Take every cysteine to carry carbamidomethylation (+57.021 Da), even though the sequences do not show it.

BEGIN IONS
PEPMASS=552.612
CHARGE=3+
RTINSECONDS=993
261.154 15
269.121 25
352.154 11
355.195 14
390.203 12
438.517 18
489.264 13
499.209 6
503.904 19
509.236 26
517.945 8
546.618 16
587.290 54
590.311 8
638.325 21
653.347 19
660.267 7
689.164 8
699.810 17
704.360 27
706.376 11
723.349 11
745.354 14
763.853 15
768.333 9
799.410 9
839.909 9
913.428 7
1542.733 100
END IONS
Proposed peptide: LPGNTPEKDNTLDNK (99%)
Molecular formula: C69H114N20O27
Share of listed intensity explained: 51%
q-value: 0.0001
Observed mass: 1654.814 Da
Fragment matches:
y2+: 261.15
internal-PGN: 269.12
internal-PEK: 355.20
y4+: 489.26
y10++: 587.29
y5+: 590.31
y6+: 704.36
y13++: 723.35
y14+: 1542.73

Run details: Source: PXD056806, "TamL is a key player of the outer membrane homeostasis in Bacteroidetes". The analysed material came from Flavobacterium johnsoniae. Proteins were digested with trypsin. MS/MS acquired on timsTOF Pro.